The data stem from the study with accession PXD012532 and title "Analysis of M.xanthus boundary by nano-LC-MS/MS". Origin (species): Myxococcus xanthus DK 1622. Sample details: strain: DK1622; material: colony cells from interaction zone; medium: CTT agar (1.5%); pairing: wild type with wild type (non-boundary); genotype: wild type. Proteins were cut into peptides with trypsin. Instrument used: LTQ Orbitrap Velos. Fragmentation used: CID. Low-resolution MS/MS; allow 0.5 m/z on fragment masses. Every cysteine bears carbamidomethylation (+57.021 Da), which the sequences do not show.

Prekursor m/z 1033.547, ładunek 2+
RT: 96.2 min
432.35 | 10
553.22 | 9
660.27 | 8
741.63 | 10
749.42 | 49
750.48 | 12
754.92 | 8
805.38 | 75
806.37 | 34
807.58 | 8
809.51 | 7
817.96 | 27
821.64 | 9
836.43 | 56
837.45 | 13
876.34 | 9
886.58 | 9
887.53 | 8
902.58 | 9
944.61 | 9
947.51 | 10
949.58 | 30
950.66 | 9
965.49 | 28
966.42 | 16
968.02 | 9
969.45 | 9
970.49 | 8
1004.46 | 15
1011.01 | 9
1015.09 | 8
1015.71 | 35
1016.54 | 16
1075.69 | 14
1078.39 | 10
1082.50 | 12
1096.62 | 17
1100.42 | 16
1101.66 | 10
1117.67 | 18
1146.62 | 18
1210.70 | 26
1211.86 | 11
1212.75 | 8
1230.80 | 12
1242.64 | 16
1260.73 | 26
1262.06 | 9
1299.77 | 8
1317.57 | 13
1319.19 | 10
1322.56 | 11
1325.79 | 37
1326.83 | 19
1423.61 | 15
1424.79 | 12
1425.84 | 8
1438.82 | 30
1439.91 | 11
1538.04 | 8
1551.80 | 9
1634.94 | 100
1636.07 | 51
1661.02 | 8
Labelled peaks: 1634.94 [y15] | 836.43 [y8] | 1636.07 [y15 13C] | 749.42 [y7] | 1325.79 [y12] | 1438.82 [y13] | 949.58 [y9] | 817.96 [y15++] | 1210.70 [y11] | 1326.83 [y12 13C] | 1117.67 [b10] | 1096.62 [y10] | 837.45 [y8 13C] | 1317.57 [b12] | 1230.80 [b11] | 750.48 [y7 13C] | 1211.86 [y11 13C] | 1439.91 [y13 13C] | 432.35 [b4] | 553.22 [y5] | 968.02 [y18++] | 950.66 [y9 13C] | 1299.77 [b12-H2O] | 1661.02 [b15] | 1538.04 [y14]
Interpretation: MTAQPVLDNFLSPVFSATK [0.90]
Molecular formula: C94H148N22O28S
Calculated monoisotopic mass: 2065.0554 Da
Intensity explained: 51%
From protein: NADH dehydrogenase I, L subunit (MXAN_1082, Q1DDD1)
Residues: 565-583
Termini: one end was not made by the enzyme